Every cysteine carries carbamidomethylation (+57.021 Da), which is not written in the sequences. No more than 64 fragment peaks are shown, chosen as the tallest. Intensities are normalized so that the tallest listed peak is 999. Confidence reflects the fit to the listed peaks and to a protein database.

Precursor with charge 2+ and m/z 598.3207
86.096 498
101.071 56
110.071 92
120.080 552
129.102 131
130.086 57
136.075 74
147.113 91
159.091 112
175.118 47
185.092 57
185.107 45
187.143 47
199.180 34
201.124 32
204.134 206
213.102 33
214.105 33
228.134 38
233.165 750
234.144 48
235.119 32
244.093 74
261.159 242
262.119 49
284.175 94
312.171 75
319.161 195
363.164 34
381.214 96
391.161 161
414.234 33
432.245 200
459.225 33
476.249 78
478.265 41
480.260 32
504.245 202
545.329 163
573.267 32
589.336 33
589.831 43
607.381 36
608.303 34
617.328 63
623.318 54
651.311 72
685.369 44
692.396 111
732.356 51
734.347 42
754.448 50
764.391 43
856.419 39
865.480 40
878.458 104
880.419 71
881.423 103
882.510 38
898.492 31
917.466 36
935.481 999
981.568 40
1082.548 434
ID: IFGGEFIIDGK
Estimated confidence: 0.99
Chemical formula: C57H86N12O16
Calculated mass: 1194.6285 Da
Mass error: -1.4 ppm
Share of listed intensity explained: 74%
Bond coverage: 9 of 10
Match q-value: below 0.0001
Protein match: Phosphoribosylformylglycinamidine synthase (purL, A0A2G8IAN7)
Stretches of unproven order: G4-E5
Labelled peaks:
y9+: 935.48
a2+: 233.17
F immonium: 120.08
L/I immonium: 86.10
y10+: 1082.55
b2+: 261.16
y2+: 204.13
b5+: 504.25
y4+: 432.25
y3+: 319.16
y5+: 545.33
internal FGGE: 391.16
y1-H2O+: 129.10
y6+: 692.40
y8+: 878.46
y1+: 147.11
a5+: 476.25
internal GGE: 244.09
b6+: 651.31
y1-NH3+: 130.09
a6+: 623.32
internal FGG: 262.12
b7+: 764.39
y9-H2O+: 917.47
y4-H2O+: 414.23
Likely interfering peptide: QSVQFLIFSK/2 at m/z 598.83, with y2+ 234.14, y3+ 381.21, y5+ 607.38, y6+ 754.45, y7+ 882.51, y8+ 981.57

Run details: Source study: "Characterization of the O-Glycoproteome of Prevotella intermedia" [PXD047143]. Sample organism: Prevotella intermedia ATCC 25611 = DSM 20706. Conditions of this sample: strain: ATCC 25611. Enzyme used for proteolysis: trypsin. Which instrument? Orbitrap Fusion Lumos.